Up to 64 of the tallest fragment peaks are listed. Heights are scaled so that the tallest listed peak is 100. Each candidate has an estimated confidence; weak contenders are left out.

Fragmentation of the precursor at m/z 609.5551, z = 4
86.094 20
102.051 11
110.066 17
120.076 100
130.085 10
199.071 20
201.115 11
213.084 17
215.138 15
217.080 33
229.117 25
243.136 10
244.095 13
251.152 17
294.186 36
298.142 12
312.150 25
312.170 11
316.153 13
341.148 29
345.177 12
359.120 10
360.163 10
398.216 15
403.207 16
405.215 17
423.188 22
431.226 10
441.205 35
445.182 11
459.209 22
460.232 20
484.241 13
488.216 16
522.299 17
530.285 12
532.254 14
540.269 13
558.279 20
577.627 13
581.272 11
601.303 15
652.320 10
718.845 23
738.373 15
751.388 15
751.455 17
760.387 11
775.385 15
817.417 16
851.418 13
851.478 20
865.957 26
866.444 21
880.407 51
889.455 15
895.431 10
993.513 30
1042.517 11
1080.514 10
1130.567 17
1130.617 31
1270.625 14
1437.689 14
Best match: EISEVFPDQFIHLGGDEVEFK
How sure: 90%
Close rivals: nothing close
Mods: none
Theoretical neutral mass: 2434.1693 Da
Explained intensity: 40%
Bonds covered: 10 of 20
Source protein: Beta-hexosaminidase subunit beta (HEXB, P07686)
Protein positions: 339-359
Taxon: Homo sapiens
Observed mass: 2434.191 Da
Assigned peaks: 294.186 (y2 +FK), 522.299 (y4 +VE), 880.407 (y8), 993.513 (y9 +L), 1130.567 (y10 +H), 817.417 (y14++), 577.627 (y15+++ +P), 243.136 (b2 +EI), 459.209 (b4 +SE), 558.279 (b5 +V), 130.085 (y1-NH3), 405.215 (y3-H2O), 751.388 (y13-NH3++), 312.150 (b3-H2O), 441.205 (b4-H2O), 540.269 (b5-H2O), 215.138 (a2), 530.285 (a5), 298.142 (SEV-H2O internal), 316.153 (SEV internal), 341.148 (PDQ internal), 488.216 (FPDQ internal), 601.303 (PDQFI internal), 86.094 (immonium L/I)

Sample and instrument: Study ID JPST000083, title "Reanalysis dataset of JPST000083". The sample under study is from Homo sapiens. Experimental condition: strain: 414C2 induced pluripotent stem cell line; material: cells. Peptides were produced with trypsin as the protease. The data come from TripleTOF 5600.